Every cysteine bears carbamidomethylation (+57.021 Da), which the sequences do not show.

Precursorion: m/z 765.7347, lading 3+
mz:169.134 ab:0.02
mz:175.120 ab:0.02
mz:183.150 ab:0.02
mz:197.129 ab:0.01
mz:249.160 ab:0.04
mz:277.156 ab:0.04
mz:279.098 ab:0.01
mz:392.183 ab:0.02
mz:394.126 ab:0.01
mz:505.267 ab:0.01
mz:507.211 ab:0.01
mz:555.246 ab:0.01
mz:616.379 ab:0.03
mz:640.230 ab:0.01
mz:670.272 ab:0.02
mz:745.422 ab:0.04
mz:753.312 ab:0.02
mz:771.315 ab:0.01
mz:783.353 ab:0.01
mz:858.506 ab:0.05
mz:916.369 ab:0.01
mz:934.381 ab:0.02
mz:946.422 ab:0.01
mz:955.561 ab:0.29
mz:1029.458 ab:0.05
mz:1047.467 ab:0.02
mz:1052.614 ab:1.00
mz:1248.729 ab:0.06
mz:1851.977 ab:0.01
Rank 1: LYIDYDYTPVPPLENLTLR (confidence 99%)
Chemical formula: C108H163N23O32 | Intensity explained: 94% | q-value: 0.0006 | Precursor neutral mass: 2294.182 Da | Order not fixed by the main ion series: L1-Y2, I3-D4, Y5-D6, P9-V10, N15-L18
Explained peaks: 175.120 -> y1; 616.379 -> y5; 745.422 -> y6; 858.506 -> y7; 955.561 -> y8; 1052.614 -> y9; 1248.729 -> y11; 277.156 -> b2; 505.267 -> b4; 783.353 -> b6; 946.422 -> b7; 1047.467 -> b8; 1029.458 -> b8-H2O; 249.160 -> a2; 169.134 -> PV-CO internal; 197.129 -> PV internal; 279.098 -> DY internal; 392.183 -> YID internal; 394.126 -> DYD internal; 507.211 -> IDYD internal; 555.246 -> YIDY internal

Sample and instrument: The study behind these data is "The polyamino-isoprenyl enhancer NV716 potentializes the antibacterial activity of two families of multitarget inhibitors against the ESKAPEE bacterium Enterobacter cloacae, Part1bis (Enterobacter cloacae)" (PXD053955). Material from Enterobacter cloacae was analysed. Cells treated overnight with probe plus NV716 were bead-lysed, clicked to desthiobiotin-PEG3-azide and enriched on streptavidin. Proteins ran briefly into a NuPAGE gel and were trypsin digested. LC-MS/MS ran on a Q Exactive Plus with HCD, label-free quantification. Conditions of this sample: strain: ATCC 23355; material: cell lysate; extract: streptavidin enrichment of click-labelled proteins. Peptides were produced with trypsin as the protease. Data were collected on Q Exactive Plus. Note that fragments of known charge are reported as if singly charged.